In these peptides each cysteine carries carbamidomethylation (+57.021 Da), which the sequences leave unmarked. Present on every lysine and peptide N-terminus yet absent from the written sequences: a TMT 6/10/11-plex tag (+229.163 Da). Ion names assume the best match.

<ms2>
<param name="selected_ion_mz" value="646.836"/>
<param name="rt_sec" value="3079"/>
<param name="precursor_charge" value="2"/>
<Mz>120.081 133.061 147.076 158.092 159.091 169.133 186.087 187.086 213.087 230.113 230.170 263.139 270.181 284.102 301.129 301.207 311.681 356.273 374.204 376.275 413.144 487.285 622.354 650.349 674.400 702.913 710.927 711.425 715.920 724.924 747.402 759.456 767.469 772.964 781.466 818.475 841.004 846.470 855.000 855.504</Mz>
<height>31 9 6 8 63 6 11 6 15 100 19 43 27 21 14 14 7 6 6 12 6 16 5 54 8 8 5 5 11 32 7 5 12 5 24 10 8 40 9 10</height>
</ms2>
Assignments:
159.09: imm. W
650.35: b3
846.47: b5
230.17: cleaved tag
487.29: b2
301.21: b1
818.48: a5
747.40: b4
147.08: y2
622.35: a3
Possible sequences: {"AWYPVWNAG": "confident"}
Molecular formula: C61[13C]4H86N13[15N]O14 | Bonds covered: 6 of 8 | Residues whose order the peaks leave open: W6-N7, A8-G9

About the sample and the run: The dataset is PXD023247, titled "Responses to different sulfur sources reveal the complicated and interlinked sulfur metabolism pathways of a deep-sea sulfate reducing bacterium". This one is from Oceanidesulfovibrio marinus. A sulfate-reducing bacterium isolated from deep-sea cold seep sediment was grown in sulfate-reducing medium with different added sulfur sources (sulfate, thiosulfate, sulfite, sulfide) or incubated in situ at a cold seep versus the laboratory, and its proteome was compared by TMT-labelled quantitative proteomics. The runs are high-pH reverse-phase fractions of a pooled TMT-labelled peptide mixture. Experimental condition: run type: fraction series; strain: CS1; material: cells. Peptides were generated by digestion with trypsin. Acquisition: HCD on Q Exactive Plus.